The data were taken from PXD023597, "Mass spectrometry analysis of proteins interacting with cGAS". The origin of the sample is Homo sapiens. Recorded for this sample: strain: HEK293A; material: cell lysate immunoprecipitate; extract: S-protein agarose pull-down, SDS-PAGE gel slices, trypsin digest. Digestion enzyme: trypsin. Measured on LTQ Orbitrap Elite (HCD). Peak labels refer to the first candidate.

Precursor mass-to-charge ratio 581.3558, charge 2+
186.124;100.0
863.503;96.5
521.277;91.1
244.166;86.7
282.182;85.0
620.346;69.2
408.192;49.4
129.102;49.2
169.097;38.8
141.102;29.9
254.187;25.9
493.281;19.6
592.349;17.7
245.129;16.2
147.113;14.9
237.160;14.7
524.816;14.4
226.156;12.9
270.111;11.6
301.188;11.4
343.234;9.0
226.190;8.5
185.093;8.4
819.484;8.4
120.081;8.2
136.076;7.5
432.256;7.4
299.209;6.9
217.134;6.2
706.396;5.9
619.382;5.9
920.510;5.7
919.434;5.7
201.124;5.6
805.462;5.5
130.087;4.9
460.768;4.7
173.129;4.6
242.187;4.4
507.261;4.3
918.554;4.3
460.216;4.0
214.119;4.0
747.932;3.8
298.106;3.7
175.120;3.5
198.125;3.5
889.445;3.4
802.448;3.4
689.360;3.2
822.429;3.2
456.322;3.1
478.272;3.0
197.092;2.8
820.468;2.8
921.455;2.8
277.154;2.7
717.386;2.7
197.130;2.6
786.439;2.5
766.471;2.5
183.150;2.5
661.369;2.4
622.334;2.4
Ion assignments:
147.11,y1 +K
244.17,y2 +P
343.23,y3 +V
456.32,y4 +L
619.38,y5 +Y
863.50,y7 +PF
432.26,y7(2+)
524.82,y8(2+) +K(cam)
299.21,b2 +LK(cam)
706.40,b5 +PFY
819.48,b6 +L
918.55,b7 +V
129.10,y1-18
130.09,y1-17
226.16,y2-18
282.18,b2-17
689.36,b5-17
802.45,b6-17
408.19,internal PFY
521.28,internal PFYL
620.35,internal PFYLV
120.08,imm(F)
136.08,imm(Y)
Sequence: LK(cam)PFYLVPK
Match confidence: medium, 75%